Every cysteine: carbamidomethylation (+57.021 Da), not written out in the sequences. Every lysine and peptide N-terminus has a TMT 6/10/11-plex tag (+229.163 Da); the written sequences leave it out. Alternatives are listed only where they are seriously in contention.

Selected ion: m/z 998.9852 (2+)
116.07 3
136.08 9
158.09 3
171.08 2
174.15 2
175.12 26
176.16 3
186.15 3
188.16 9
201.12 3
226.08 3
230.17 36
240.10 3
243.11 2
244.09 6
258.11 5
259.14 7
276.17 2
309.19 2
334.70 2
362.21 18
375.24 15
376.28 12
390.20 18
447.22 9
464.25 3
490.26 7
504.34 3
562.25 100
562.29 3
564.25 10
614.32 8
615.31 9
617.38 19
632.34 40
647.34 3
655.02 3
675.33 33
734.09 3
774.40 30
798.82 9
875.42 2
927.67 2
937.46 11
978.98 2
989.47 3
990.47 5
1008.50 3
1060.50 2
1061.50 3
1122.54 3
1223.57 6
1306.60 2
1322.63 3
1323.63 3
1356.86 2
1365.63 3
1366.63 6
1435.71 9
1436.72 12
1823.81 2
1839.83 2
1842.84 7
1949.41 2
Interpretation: CGDIVYANQDQEVTR - 0.99
Modified residues: only the fixed ones; Formula: C80[13C]4H134N23[15N]O30S; Intensity explained: 78%; Backbone bonds with an ion: 12 of 14; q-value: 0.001; Order not shown by the fragments: Q9-D10, Q11-E12
Ions assigned: 562.25 is b3 | 632.34 is y5 | 230.17 is tag ion | 675.33 is b4 | 774.40 is b5 | 175.12 is y1 | 390.20 is b1 | 362.21 is a1 | 375.24 is y3 | 1436.72 is y12 13C | 937.46 is b6 | 447.22 is b2 | 136.08 is imm. Y | 615.31 is y5-NH3 | 1435.71 is y12 | 614.32 is y5-H2O | 259.14 is y2-NH3 | 1223.57 is y10 | 244.09 is int QD | 258.11 is int QE | 990.47 is precursor-NH3++ | 1323.63 is y11 13C | 989.47 is y8 | 1322.63 is y11 | 1008.50 is b7 | 158.09 is y1-NH3 | 201.12 is int VT | 647.34 is a4 | 1365.63 is b10 | 1061.50 is y9 13C | 1122.54 is b8 | 240.10 is int QE-H2O | 243.11 is int NQ | 1060.50 is y9 | 276.17 is y2 | 875.42 is y7

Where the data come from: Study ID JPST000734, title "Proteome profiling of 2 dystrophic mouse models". This one is from Mus musculus. Recorded for this sample: strain: C57BL/6 background; material: tibialis anterior muscle; health: mixed: healthy and Duchenne muscular dystrophy models; time: 16 weeks of age; multiplexed genotypes: wild type, mdx, mdx52 (3 mice each); fraction: IEF fraction 13. Digestion enzyme: trypsin. MS instrument: Q Exactive | fragmentation: HCD.